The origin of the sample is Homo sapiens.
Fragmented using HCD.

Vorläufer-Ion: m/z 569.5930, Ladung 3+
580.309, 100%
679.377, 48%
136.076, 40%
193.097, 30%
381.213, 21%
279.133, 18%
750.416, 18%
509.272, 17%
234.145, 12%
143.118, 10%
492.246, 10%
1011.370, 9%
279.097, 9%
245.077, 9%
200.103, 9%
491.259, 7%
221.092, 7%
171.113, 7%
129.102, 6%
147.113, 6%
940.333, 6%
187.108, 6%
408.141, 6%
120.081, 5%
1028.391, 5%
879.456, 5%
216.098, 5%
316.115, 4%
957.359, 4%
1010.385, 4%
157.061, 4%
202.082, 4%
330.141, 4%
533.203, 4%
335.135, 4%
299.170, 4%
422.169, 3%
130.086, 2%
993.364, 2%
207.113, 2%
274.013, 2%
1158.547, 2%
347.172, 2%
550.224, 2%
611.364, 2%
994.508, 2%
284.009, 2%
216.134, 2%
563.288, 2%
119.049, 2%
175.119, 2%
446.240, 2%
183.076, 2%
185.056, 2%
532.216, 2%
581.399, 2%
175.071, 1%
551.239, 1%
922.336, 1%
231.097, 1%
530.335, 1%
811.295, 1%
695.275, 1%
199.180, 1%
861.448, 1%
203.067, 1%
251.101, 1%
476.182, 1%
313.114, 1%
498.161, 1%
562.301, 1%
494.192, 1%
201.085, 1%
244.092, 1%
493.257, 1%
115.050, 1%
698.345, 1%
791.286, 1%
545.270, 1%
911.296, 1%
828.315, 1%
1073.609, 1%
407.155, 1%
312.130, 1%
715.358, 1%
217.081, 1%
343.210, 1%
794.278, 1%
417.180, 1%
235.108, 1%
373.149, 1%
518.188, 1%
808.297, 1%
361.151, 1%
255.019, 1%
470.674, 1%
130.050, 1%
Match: GYNSQYDEAVAQFSK
Probability: 99%
Alternative assignments: -
Mods: none | Molecular formula: C75H107N19O27 | Theoretical neutral mass: 1705.7584 Da | Share of listed intensity explained: 86% | Backbone bonds with an ion: 12 of 14 | Source protein: Nuclear autoantigenic sperm protein (NASP, P49321) | Protein positions: 595-609 | Species: Homo sapiens | Precursor neutral mass: 1705.757 Da | Order taken from the database: G1-Y2, Y6-D7
Fragment assignments:
147.11  y1
234.15  y2
381.21  y3
509.27  y4
580.31  y5
679.38  y6
750.42  y7
879.46  y8
221.09  b2
335.14  b3
422.17  b4
550.22  b5
828.32  b7
957.36  b8
1028.39  b9
129.10  y1-H2O
130.09  y1-NH3
216.13  y2-H2O
491.26  y4-H2O
492.25  y4-NH3
562.30  y5-H2O
563.29  y5-NH3
861.45  y8-H2O
532.22  b5-H2O
533.20  b5-NH3
695.28  b6-H2O
811.30  b7-NH3
940.33  b8-NH3
1010.39  b9-H2O
1011.37  b9-NH3
193.10  a2
143.12  internal-AV-CO
171.11  internal-AV
183.08  internal-EA-H2O
200.10  internal-AQ
201.09  internal-EA
202.08  internal-NS
207.11  internal-FS-CO
216.10  internal-SQ
217.08  internal-DE-CO
235.11  internal-FS
245.08  internal-DE
251.10  internal-YD-CO
279.10  internal-YD
299.17  internal-VAQ
312.13  internal-NSQ-H2O
316.12  internal-DEA
330.14  internal-NSQ
347.17  internal-AQF
407.16  internal-QYD
408.14  internal-YDE
446.24  internal-VAQF
494.19  internal-SQYD
120.08  imm. F
136.08  imm. Y